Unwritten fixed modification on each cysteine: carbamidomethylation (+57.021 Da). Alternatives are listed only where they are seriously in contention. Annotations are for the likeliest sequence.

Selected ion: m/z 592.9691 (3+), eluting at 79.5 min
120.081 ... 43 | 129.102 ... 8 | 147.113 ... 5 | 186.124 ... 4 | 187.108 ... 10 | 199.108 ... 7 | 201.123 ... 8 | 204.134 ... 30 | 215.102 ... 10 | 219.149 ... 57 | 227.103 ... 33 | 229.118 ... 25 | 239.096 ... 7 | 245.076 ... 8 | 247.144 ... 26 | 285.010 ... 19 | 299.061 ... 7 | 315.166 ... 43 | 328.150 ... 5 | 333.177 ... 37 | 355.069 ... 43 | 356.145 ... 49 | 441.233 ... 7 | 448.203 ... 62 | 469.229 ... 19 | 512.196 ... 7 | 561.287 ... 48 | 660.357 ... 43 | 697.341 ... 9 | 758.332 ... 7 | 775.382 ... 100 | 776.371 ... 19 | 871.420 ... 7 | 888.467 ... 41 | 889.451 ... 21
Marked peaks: 147.11 (y1); 204.13 (y2); 333.18 (y3); 448.20 (y4); 561.29 (y5); 660.36 (y6); 775.38 (y7); 888.47 (y8); 247.14 (b2); 129.10 (y1-18); 186.12 (y2-18); 187.11 (y2-17); 315.17 (y3-18); 758.33 (b7-18); 871.42 (b8-18); 219.15 (a2); 199.11 (int PE-28); 201.12 (int LD-28); 215.10 (int DV); 227.10 (int PE); 229.12 (int LD); 245.08 (int DE); 356.15 (int PEE); 469.23 (int PEEI); 697.34 (int PEEILD); 120.08 (imm F)
Top hit: FVSSPEEILDVIDEGK (confidence 0.99)
Elemental formula: C79H125N17O29 | Theoretical neutral mass: 1775.8829 Da | Precursor mass error: +1.4 ppm | Matched intensity: 85% | Backbone bonds with an ion: 9 of 15 | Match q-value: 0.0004 | Protein: Kinesin heavy chain isoform 5A (KIF5A, Q12840) | Residues: 173-188 | Taxon: Homo sapiens | Order taken from the database: F1-V2, S3-I8

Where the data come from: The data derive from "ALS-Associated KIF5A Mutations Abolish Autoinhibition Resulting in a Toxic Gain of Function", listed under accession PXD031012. Organism: Homo sapiens. Conditions of this sample: strain: SK-N-AS; material: cell lysate; genotype: V5-KIF5A wild type; treatment: anti-V5 immunoprecipitation; time: 24 h after transfection; extract: V5 immunoprecipitate eluate; method: nanoLC C18, positive mode, DDA, Q Exactive. Proteins were subjected to digestion with trypsin.